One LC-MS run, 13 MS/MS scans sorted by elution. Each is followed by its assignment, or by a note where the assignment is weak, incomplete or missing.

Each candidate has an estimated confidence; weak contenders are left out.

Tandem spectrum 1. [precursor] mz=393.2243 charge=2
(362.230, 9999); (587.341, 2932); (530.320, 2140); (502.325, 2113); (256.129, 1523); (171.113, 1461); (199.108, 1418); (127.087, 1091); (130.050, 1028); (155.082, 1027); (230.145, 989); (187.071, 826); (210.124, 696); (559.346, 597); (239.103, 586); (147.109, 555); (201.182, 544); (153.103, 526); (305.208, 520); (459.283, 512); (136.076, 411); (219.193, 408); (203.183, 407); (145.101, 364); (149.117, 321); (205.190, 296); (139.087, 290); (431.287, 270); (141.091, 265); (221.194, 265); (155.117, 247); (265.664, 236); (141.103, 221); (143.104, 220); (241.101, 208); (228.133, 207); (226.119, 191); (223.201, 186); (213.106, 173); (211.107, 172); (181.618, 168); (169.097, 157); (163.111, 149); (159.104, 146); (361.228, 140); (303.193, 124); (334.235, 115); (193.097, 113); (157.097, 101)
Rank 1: TPGARQR (70%)
Ions assigned:
459.283  y3
530.320  y4
265.664  y4++
587.341  y5
199.108  b2
256.129  b3
171.113  a2
228.133  a3
226.119  internal-PGA

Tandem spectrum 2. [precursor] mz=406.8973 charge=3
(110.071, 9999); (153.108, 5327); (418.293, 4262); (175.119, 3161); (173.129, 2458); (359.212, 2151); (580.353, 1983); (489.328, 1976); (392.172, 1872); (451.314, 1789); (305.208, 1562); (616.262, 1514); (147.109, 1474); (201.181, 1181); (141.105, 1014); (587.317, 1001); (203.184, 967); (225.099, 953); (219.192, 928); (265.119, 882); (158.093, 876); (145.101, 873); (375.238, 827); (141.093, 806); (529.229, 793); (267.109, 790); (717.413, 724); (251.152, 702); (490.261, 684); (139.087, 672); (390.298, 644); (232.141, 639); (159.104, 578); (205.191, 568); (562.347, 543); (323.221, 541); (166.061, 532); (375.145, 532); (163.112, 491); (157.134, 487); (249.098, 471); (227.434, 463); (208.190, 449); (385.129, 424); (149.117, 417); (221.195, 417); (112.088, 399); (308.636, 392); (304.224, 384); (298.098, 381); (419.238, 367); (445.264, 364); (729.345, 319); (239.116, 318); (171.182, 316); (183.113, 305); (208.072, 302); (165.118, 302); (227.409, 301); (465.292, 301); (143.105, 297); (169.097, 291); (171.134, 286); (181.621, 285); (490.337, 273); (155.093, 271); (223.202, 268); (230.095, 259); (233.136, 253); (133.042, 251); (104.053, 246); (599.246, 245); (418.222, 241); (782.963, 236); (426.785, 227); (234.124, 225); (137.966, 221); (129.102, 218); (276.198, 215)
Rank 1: (itraq8)-LALSHC(cam)GR selected as M+1 (99%)
Ions assigned:
175.119  y1
232.141  y2
392.172  y3
529.229  y4
265.119  y4++
616.262  y5
308.636  y5++
729.345  y6
418.293  b1
489.328  b2
158.093  y1-NH3
375.145  y3-NH3
599.246  y5-NH3
390.298  a1
385.129  internal-SHC(cam)
110.071  immonium H
112.088  immonium R-NH3
133.042  immonium C(cam)

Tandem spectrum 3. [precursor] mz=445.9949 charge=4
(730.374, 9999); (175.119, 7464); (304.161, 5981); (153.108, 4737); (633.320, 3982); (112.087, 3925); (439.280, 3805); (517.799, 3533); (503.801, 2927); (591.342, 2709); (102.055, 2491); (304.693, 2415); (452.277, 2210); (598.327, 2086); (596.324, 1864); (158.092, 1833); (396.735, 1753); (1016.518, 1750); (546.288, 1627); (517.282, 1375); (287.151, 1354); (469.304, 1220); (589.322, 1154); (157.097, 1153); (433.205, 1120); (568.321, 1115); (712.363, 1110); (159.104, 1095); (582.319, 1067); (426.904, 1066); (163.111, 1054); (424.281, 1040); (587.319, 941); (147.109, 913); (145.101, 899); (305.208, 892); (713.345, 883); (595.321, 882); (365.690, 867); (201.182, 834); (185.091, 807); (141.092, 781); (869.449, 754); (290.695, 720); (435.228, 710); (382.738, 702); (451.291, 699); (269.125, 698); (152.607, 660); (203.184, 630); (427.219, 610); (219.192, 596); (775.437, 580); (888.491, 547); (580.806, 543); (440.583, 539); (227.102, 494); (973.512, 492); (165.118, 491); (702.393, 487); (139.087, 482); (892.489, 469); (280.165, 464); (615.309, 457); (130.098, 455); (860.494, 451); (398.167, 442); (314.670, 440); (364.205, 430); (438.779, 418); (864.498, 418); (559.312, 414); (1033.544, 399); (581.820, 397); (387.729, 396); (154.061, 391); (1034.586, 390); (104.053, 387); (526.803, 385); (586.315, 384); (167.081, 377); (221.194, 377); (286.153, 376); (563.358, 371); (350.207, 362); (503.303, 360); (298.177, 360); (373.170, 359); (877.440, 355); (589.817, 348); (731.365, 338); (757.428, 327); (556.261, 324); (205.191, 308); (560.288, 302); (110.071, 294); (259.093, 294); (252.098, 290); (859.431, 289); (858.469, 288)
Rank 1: (itraq8)-SEARFRPSLEER (99%)
Ions assigned:
175.119  y1
304.161  y2
433.205  y3
546.288  y4
633.320  y5
730.374  y6
365.690  y6++
1033.544  y8
595.321  y9++
158.092  y1-NH3
286.153  y2-H2O
615.309  y5-H2O
712.363  y6-H2O
713.345  y6-NH3
869.449  y7-NH3
435.228  y7-NH3++
1016.518  y8-NH3
586.315  y9-H2O++
280.165  internal-PSL-H2O
298.177  internal-PSL
427.219  internal-PSLE
556.261  internal-PSLEE
102.055  immonium E
112.087  immonium R-NH3

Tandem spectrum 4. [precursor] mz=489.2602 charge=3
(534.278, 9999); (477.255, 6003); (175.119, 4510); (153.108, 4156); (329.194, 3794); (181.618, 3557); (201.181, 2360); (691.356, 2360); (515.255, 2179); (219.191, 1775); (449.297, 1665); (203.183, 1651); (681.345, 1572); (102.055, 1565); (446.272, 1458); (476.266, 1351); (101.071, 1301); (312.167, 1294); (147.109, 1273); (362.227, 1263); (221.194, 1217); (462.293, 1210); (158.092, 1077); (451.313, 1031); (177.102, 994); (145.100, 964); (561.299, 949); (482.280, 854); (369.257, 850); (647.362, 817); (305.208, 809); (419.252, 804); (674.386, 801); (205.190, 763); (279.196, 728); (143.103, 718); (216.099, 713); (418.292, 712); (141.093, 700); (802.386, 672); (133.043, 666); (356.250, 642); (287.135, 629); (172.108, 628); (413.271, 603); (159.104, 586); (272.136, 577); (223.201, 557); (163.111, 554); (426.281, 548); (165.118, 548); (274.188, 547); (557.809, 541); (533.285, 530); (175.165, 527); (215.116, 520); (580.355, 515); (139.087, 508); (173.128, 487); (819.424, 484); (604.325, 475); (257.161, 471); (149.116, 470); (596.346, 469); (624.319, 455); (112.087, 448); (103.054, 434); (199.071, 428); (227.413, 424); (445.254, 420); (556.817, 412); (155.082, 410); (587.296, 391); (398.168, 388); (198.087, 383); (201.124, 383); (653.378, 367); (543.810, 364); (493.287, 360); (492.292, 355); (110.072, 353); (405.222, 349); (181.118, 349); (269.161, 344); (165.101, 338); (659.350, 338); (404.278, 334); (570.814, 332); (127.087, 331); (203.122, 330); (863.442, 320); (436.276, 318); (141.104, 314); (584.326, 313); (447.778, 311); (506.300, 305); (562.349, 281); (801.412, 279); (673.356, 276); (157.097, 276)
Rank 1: (itraq8)-GD(cam)LQSQAMVR (70%)
Ions assigned:
175.119  y1
274.188  y2
405.222  y3
203.122  y3++
476.266  y4
604.325  y5
691.356  y6
819.424  y7
362.227  b1
534.278  b2
647.362  b3
158.092  y1-NH3
257.161  y2-NH3
587.296  y5-NH3
673.356  y6-H2O
801.412  y7-H2O
802.386  y7-NH3
287.135  internal-SQA
101.071  immonium Q
112.087  immonium R-NH3

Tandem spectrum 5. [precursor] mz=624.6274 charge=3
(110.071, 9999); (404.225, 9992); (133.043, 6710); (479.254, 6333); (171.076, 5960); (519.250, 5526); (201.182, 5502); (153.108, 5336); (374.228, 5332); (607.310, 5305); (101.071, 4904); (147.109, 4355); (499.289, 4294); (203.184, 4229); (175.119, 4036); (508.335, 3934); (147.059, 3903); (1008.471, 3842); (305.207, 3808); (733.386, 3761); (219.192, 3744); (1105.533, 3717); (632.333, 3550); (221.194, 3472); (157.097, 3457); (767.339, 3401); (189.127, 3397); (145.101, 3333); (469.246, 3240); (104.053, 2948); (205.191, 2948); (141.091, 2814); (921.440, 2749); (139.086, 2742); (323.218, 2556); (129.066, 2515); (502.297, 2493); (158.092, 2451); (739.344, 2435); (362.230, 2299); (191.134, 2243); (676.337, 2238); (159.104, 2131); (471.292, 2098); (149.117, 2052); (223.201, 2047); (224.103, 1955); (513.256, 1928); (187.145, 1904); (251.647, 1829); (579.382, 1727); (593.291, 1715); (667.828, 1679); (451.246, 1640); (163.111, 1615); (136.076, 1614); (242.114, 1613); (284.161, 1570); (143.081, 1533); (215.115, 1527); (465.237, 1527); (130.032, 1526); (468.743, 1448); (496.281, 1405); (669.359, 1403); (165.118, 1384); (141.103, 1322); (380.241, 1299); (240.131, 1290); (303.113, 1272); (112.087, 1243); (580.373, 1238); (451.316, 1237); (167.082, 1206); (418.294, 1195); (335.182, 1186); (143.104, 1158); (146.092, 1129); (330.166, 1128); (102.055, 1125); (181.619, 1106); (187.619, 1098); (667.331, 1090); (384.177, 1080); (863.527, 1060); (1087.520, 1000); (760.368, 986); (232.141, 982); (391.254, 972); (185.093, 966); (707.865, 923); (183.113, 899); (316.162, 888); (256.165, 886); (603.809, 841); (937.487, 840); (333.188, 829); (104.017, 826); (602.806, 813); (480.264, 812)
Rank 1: (itraq8)-C(pam)QC(cam)PSGMTLDATGR (90%)
Ions assigned:
175.119  y1
232.141  y2
333.188  y3
404.225  y4
519.250  y5
632.333  y6
733.386  y7
921.440  y9
1105.533  y11
479.254  b1
607.310  b2
767.339  b3
1008.471  b6
158.092  y1-NH3
215.115  y2-NH3
316.162  y3-NH3
1087.520  y11-H2O
739.344  a3
224.103  internal-PSG-H2O
242.114  internal-PSG
330.166  internal-TLD
101.071  immonium Q
104.053  immonium M
112.087  immonium R-NH3
133.043  immonium C(cam)

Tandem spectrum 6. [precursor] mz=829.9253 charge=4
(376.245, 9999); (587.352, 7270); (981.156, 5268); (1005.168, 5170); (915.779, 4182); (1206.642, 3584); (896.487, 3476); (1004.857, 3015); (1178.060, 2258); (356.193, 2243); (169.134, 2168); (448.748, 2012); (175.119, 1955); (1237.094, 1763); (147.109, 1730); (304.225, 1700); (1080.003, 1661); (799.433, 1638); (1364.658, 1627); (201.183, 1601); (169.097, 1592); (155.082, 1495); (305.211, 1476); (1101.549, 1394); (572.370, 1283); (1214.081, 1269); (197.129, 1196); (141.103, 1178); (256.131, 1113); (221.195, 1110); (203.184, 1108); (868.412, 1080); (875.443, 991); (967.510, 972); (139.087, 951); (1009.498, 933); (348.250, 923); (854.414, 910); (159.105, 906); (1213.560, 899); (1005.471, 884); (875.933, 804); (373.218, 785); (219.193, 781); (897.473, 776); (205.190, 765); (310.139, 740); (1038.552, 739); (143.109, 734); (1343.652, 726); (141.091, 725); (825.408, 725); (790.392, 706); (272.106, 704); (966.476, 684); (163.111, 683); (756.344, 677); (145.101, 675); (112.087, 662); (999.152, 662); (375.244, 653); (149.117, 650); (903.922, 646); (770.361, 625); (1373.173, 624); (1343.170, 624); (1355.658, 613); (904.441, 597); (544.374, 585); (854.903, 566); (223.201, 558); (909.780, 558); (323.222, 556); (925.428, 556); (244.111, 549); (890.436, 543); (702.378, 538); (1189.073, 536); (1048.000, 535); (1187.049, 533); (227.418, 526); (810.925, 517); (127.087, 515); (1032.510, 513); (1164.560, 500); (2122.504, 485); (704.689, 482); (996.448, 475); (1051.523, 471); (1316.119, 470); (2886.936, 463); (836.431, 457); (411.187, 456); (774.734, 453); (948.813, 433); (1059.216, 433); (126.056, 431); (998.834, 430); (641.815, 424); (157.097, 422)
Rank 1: (itraq8)-APVPGTPC(cam)PSRE(me)EREEPAAAPPDTLPTR (40%); else (itraq8)-APVPGTPC(cam)PSR(me)EEREEPAAAPPDTLPTR (25%); else (itraq8)-APVPGTPC(cam)PSREE(me)REEPAAAPPDTLPTR (10%)
Ions assigned (first sequence):
175.119  y1
373.218  y3
587.352  y5
702.378  y6
799.433  y7
896.487  y8
448.748  y8++
967.510  y9
1038.552  y10
1206.642  y12
810.925  y15++
875.443  y16++
1373.173  y25++
915.779  y25+++
948.813  y26+++
981.156  y27+++
376.245  b1
572.370  b3
356.193  y3-NH3
1237.094  y22-NH3++
1316.119  y24-NH3++
1364.658  y25-NH3++
348.250  a1
544.374  a3
127.087  internal-PG-CO
141.103  internal-PA-CO
155.082  internal-PG
169.097  internal-PA
169.134  internal-PV-CO
197.129  internal-PV
256.131  internal-PGT
310.139  internal-PPD
411.187  internal-PPDT
112.087  immonium R-NH3
305.211  whole tag

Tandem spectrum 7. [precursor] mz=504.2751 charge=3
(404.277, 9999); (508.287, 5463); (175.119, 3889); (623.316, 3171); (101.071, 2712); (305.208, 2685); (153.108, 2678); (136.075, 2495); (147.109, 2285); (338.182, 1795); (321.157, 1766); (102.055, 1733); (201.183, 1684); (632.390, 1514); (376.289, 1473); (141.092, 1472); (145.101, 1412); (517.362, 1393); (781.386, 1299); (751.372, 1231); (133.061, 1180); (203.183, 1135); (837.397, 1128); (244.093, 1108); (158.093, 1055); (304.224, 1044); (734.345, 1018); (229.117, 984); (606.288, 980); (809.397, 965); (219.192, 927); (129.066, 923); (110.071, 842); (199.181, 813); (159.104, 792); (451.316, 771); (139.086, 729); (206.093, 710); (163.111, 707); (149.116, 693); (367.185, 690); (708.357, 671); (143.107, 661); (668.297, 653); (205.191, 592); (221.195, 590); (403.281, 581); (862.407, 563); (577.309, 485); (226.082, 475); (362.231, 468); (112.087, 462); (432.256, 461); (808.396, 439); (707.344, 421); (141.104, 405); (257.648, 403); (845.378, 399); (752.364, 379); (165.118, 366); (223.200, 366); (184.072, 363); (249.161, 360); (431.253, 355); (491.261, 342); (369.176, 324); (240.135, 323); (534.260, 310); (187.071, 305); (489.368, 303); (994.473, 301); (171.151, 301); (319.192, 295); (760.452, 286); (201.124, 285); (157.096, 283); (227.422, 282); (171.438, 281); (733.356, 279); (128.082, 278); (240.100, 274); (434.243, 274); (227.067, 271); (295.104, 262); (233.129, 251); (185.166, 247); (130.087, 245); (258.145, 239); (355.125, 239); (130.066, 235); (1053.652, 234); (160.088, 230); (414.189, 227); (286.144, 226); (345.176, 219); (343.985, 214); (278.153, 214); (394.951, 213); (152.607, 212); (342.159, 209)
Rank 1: (itraq8)-VIDQQN(deam)GLYR (99%)
Ions assigned:
175.119  y1
338.182  y2
508.287  y4
623.316  y5
751.372  y6
994.473  y8
404.277  b1
517.362  b2
632.390  b3
760.452  b4
158.093  y1-NH3
321.157  y2-NH3
434.243  y3-NH3
491.261  y4-NH3
606.288  y5-NH3
734.345  y6-NH3
862.407  y7-NH3
376.289  a1
489.368  a2
201.124  internal-ID-CO
229.117  internal-ID
244.093  internal-DQ
101.071  immonium Q
112.087  immonium R-NH3
136.075  immonium Y

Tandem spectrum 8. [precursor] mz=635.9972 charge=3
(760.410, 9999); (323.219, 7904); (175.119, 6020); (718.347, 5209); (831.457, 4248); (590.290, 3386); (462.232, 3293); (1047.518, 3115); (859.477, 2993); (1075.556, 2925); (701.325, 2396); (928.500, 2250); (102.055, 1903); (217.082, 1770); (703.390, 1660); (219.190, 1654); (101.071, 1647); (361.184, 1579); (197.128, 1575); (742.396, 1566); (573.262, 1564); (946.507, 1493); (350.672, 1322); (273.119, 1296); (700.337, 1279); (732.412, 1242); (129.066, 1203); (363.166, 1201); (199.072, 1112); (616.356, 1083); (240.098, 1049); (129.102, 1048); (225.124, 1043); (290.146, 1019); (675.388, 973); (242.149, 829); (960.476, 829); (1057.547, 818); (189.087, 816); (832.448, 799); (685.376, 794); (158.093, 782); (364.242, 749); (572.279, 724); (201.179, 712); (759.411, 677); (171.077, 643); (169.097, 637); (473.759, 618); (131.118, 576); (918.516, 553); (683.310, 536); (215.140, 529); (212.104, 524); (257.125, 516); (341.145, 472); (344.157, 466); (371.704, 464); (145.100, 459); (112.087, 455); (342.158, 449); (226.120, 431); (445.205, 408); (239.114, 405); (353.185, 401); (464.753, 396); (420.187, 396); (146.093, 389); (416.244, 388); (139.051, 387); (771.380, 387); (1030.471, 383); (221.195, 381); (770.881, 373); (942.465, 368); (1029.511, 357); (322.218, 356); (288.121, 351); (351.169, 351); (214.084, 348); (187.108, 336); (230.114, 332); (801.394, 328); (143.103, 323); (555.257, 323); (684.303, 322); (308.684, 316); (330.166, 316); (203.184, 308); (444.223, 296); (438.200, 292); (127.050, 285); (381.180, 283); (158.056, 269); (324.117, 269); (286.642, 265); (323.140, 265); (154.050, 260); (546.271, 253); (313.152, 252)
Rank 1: (itraq8)-Q(-nh3)LSSGVSEIQQTADR (90%)
Ions assigned:
175.119  y1
290.146  y2
361.184  y3
462.232  y4
590.290  y5
718.347  y6
960.476  y8
1047.518  y9
416.244  b1
616.356  b3
703.390  b4
760.410  b5
859.477  b6
946.507  b7
1075.556  b8
158.093  y1-NH3
273.119  y2-NH3
344.157  y3-NH3
444.223  y4-H2O
445.205  y4-NH3
572.279  y5-H2O
573.262  y5-NH3
286.642  y5-H2O++
700.337  y6-H2O
701.325  y6-NH3
350.672  y6-H2O++
351.169  y6-NH3++
942.465  y8-H2O
1029.511  y9-H2O
1030.471  y9-NH3
685.376  b4-H2O
742.396  b5-H2O
928.500  b7-H2O
1057.547  b8-H2O
918.516  a7
169.097  internal-VS-H2O
187.108  internal-VS
189.087  internal-SE-CO
199.072  internal-SE-H2O
212.104  internal-QT-H2O
217.082  internal-SE
230.114  internal-QT
242.149  internal-IQ
257.125  internal-QQ
288.121  internal-TAD
330.166  internal-SEI
101.071  immonium Q
102.055  immonium E
112.087  immonium R-NH3

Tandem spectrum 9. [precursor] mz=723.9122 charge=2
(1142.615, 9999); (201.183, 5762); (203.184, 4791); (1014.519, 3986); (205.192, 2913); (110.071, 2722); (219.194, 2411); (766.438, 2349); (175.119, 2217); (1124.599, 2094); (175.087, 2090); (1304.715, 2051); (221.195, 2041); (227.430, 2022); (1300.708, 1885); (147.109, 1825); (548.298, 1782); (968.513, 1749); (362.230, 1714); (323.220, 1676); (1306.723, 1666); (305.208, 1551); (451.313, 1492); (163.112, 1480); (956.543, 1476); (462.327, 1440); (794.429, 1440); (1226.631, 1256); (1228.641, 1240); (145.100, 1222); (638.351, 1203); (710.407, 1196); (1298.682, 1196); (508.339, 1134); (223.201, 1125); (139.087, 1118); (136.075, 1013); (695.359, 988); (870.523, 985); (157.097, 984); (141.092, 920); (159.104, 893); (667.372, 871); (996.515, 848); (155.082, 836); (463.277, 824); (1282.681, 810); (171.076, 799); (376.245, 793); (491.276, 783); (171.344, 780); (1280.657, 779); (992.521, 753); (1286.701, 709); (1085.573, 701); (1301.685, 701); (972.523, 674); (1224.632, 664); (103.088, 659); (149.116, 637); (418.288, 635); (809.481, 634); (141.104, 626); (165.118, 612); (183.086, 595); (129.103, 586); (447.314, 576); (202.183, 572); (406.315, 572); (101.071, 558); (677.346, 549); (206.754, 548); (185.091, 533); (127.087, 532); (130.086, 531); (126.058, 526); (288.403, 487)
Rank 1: (itraq8)-GEFC(pam)IAK(itraq8) (30%)
Ions assigned:
451.313  y1
809.481  y4
956.543  y5
1085.573  y6
362.230  b1
491.276  b2
638.351  b3
996.515  b6
463.277  a2
968.513  a6

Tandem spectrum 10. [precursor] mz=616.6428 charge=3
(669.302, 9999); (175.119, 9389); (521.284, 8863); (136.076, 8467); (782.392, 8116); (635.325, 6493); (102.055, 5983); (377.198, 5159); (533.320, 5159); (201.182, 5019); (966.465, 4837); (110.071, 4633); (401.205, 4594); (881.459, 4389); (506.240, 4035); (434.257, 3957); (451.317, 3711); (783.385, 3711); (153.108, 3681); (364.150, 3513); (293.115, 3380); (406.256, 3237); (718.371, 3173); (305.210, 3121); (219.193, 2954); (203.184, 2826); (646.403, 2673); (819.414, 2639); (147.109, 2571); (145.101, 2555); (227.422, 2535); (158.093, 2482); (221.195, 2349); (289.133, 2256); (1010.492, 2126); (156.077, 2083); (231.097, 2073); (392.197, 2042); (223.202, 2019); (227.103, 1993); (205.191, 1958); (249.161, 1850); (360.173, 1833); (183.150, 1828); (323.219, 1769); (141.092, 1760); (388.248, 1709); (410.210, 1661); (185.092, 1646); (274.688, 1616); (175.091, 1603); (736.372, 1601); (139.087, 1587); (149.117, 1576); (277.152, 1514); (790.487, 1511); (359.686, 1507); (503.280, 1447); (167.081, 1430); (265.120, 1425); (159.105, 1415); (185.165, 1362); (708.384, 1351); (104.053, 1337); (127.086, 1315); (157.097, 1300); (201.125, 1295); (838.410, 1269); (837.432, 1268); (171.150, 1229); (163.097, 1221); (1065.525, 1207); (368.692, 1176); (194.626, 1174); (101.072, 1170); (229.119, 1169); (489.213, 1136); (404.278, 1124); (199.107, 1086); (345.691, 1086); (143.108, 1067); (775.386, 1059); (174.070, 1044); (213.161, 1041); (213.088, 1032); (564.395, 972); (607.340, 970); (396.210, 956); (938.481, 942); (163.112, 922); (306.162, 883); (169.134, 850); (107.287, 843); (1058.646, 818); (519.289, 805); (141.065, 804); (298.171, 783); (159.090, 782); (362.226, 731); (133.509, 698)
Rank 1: (itraq8)-TDNTTEVIYEAMR selected as M+1 (99%)
Ions assigned:
175.119  y1
306.162  y2
377.198  y3
506.240  y4
669.302  y5
782.392  y6
881.459  y7
1010.492  y8
406.256  b1
521.284  b2
635.325  b3
736.372  b4
837.432  b5
966.465  b6
1065.525  b7
158.093  y1-NH3
289.133  y2-NH3
360.173  y3-NH3
489.213  y4-NH3
503.280  b2-H2O
718.371  b4-H2O
819.414  b5-H2O
607.340  a3
708.384  a4
185.165  internal-VI-CO
201.125  internal-EV-CO
213.088  internal-TE-H2O
213.161  internal-VI
229.119  internal-EV
231.097  internal-TE
249.161  internal-IY-CO
265.120  internal-YE-CO
277.152  internal-IY
293.115  internal-YE
364.150  internal-YEA
102.055  immonium E
104.053  immonium M
136.076  immonium Y
305.210  whole tag

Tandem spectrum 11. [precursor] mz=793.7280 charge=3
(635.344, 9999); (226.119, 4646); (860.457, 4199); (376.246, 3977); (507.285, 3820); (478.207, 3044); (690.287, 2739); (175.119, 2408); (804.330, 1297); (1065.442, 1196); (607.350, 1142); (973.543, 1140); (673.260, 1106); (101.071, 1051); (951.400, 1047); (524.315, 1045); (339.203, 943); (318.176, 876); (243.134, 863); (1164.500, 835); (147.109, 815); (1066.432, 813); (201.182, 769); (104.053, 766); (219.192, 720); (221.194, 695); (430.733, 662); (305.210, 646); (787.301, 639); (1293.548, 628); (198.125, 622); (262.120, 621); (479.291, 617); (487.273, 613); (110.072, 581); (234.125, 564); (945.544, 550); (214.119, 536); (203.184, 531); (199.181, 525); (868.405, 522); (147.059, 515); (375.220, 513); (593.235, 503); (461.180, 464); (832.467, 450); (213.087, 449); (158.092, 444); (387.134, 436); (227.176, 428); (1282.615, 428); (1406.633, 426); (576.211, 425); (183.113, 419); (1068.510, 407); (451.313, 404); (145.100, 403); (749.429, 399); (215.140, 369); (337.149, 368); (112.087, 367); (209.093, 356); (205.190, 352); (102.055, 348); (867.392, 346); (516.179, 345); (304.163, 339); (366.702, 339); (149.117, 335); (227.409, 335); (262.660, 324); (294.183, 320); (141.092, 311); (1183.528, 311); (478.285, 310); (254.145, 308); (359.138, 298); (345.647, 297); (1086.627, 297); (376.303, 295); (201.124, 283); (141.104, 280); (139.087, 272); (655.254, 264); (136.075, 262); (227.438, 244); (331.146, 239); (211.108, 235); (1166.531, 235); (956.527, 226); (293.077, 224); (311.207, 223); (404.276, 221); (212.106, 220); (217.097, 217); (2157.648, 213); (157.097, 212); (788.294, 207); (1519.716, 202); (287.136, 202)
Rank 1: (itraq8)-AMQPQILEVNFNPDC(cam)E(me)R (90%)
Ions assigned:
175.119  y1
318.176  y2
478.207  y3
593.235  y4
690.287  y5
345.647  y5++
804.330  y6
951.400  y7
1065.442  y8
1164.500  y9
1293.548  y10
1406.633  y11
1519.716  y12
376.246  b1
507.285  b2
635.344  b3
860.457  b5
973.543  b6
1086.627  b7
158.092  y1-NH3
461.180  y3-NH3
576.211  y4-NH3
673.260  y5-NH3
787.301  y6-NH3
479.291  a2
607.350  a3
832.467  a5
945.544  a6
198.125  internal-QP-CO
199.181  internal-IL-CO
213.087  internal-PD
214.119  internal-VN
215.140  internal-LE-CO
226.119  internal-QP
227.176  internal-IL
234.125  internal-NF-CO
243.134  internal-LE
262.120  internal-NF
339.203  internal-PQI
101.071  immonium Q
102.055  immonium E
104.053  immonium M
112.087  immonium R-NH3
305.210  whole tag

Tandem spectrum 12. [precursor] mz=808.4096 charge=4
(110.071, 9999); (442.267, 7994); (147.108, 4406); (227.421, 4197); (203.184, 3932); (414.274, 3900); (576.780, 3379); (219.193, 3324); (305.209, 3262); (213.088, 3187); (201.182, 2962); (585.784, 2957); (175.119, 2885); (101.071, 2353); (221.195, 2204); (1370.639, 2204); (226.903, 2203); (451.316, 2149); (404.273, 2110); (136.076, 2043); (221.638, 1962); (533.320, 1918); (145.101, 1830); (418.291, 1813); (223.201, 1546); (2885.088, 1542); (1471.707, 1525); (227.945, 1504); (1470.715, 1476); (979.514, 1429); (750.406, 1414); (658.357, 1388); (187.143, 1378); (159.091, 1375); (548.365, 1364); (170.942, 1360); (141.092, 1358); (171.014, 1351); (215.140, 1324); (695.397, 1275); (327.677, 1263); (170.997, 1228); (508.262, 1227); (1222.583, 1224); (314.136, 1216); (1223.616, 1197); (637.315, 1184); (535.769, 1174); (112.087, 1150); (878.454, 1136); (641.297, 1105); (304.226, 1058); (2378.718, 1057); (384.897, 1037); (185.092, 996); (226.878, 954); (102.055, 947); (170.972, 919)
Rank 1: (itraq8)-HPN(deam)GTQETILLNHTFNETQIEWFR (85%)
Ions assigned:
175.119  y1
508.262  y3
637.315  y4
750.406  y5
878.454  y6
979.514  y7
1222.583  y9
1470.715  y11
442.267  b1
221.638  b1++
327.677  b3++
585.784  b8++
576.780  b8-H2O++
414.274  a1
101.071  immonium Q
102.055  immonium E
110.071  immonium H
112.087  immonium R-NH3
159.091  immonium W
1471.707  y11 isotope

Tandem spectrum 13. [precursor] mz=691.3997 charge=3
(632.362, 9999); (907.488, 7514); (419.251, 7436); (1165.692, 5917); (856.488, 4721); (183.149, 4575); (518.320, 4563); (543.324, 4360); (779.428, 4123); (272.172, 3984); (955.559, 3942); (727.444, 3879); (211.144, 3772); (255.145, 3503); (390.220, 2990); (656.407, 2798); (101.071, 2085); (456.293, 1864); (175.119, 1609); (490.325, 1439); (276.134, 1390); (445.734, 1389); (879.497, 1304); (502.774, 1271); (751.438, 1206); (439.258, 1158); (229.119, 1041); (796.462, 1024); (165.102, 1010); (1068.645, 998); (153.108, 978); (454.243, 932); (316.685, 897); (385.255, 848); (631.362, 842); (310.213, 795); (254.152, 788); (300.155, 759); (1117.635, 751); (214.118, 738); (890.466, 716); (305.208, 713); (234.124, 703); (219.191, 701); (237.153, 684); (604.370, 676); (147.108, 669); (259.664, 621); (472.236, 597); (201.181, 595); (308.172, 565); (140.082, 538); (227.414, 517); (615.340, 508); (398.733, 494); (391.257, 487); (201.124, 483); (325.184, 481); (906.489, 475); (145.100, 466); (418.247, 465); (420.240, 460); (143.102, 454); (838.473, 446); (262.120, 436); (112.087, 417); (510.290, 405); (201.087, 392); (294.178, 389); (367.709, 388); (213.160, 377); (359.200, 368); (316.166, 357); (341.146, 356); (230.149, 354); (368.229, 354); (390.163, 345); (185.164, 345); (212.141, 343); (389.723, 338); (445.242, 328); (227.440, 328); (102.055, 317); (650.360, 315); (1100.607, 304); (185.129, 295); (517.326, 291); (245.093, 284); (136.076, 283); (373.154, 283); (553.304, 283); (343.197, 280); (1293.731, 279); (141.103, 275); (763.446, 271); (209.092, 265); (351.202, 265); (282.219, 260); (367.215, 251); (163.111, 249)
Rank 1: (itraq8)-NVNFQPLVEALSAIPR (99%)
Ions assigned:
175.119  y1
272.172  y2
385.255  y3
456.293  y4
543.324  y5
656.407  y6
727.444  y7
856.488  y8
955.559  y9
1068.645  y10
1165.692  y11
1293.731  y12
419.251  b1
518.320  b2
632.362  b3
779.428  b4
907.488  b5
1117.635  b7
255.145  y2-NH3
368.229  y3-NH3
439.258  y4-NH3
838.473  y8-H2O
420.240  y8-NH3++
615.340  b3-NH3
890.466  b5-NH3
1100.607  b7-NH3
391.257  a1
490.325  a2
604.370  a3
751.438  a4
879.497  a5
183.149  internal-PL-CO
185.129  internal-AL
185.164  internal-LV-CO
201.087  internal-EA
201.124  internal-LS
211.144  internal-PL
213.160  internal-LV
214.118  internal-VN
229.119  internal-VE
234.124  internal-NF-CO
262.120  internal-NF
276.134  internal-FQ
300.155  internal-VEA
310.213  internal-PLV
343.197  internal-ALSA
510.290  internal-PLVEA
101.071  immonium Q
102.055  immonium E
112.087  immonium R-NH3

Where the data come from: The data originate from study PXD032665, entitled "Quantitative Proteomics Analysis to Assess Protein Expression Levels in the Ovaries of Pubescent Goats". Sample source (organism): Capra hircus. Experimental condition: strain: Anhui white goat; material: ovary; itraq mix: prepubertal and pubertal ovaries. Protease for the digest: trypsin. Instrument for these spectra: Q Exactive HF.